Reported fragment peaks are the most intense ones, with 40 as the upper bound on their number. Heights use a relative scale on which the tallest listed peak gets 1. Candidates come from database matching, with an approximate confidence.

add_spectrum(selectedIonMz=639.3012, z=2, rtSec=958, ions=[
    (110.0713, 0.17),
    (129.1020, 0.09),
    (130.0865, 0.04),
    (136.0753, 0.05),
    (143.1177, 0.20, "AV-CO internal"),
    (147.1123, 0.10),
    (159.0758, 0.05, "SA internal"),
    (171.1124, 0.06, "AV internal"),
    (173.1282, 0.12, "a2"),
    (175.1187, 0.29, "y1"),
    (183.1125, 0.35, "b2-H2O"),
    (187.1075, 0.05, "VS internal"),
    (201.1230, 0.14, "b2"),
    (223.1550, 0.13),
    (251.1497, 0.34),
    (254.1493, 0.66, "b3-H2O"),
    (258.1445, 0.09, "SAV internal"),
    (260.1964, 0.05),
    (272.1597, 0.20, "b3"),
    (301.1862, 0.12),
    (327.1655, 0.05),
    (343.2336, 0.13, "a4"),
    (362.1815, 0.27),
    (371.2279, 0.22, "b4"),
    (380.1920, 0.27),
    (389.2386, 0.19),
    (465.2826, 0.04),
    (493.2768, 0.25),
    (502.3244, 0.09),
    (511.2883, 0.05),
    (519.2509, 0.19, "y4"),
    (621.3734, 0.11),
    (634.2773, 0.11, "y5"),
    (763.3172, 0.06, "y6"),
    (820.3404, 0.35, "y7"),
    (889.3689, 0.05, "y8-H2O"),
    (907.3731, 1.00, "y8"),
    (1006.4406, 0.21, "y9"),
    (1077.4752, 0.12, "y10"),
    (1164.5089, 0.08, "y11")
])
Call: LSAVSGEDTQDR 99%
Error: -1.3 ppm
Explained intensity: 66%
Bond coverage: 9 of 11
Protein match: Eukaryotic translation initiation factor 3 subunit A (EIF3A, Q14152)
Organism: Homo sapiens
Neutral mass: 1276.588 Da
Order not fixed by the main ion series: T9-D11

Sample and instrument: Taxonomy: Homo sapiens. Peptide fragmentation: HCD.